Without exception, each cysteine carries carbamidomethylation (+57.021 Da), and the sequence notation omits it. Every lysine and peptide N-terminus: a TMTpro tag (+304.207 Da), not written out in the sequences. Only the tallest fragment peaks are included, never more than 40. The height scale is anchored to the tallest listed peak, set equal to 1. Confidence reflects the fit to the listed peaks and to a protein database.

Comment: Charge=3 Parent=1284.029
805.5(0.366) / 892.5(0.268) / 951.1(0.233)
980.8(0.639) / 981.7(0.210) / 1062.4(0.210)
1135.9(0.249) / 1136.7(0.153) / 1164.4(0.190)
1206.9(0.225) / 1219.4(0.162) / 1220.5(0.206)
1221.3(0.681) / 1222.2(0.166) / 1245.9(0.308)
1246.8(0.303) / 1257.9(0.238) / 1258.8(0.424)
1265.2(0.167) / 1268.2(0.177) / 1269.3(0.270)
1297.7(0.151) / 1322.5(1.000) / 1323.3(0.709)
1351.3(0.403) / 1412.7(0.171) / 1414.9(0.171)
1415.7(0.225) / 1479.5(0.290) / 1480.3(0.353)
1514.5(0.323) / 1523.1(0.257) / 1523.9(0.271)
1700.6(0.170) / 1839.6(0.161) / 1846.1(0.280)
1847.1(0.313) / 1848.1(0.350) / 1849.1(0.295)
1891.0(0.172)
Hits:
- VCEHLNLLEKDYFGLLFQ(deam)ESPEQK - tentative, 60%
- VCEHLN(deam)LLEKDYFGLLFQESPEQK - doubtful, 5%
Too few site-determining ions to place the modification firmly.
Neutral mass: 3849.065 Da
Marked peaks, assuming the first:
y4	805.5
y5	892.5
b11++	980.8
b12++	1062.4
b13++	1135.9
b14++	1164.4
y15++	1219.4
b15++	1220.5
b16-H2O++	1268.2
y8	1297.7
b9	1412.7
b18++	1415.7
b20-H2O++	1514.5
y10	1523.9
b23++	1700.6
y13	1891.0

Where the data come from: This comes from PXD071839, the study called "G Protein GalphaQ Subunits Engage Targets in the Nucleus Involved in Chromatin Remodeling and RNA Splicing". Species of origin: Homo sapiens. Proximity labeling screen to identify signaling partners of the G protein alpha subunit Galphaq in HEK293A cells using TurboID fused to wild-type or constitutively active (Q209L) Galphaq, with a plasma membrane-targeted TurboID-CaaX as a non-specific control, each in triplicate. Biotinylated proteins were captured by streptavidin and quantified by TMT10plex multiplexed LC-MS/MS. Sample details: strain: HEK293A; material: cells; extract: streptavidin pulldown of biotinylated proteins; multiplexed conditions: Galphaq(Q209L)-TurboID, Galphaq(wild type)-TurboID, TurboID-CaaX control. The protease used was trypsin. Acquisition details: instrument Orbitrap Fusion, fragmentation CID. MS2 resolution: low (0.5 m/z tolerance).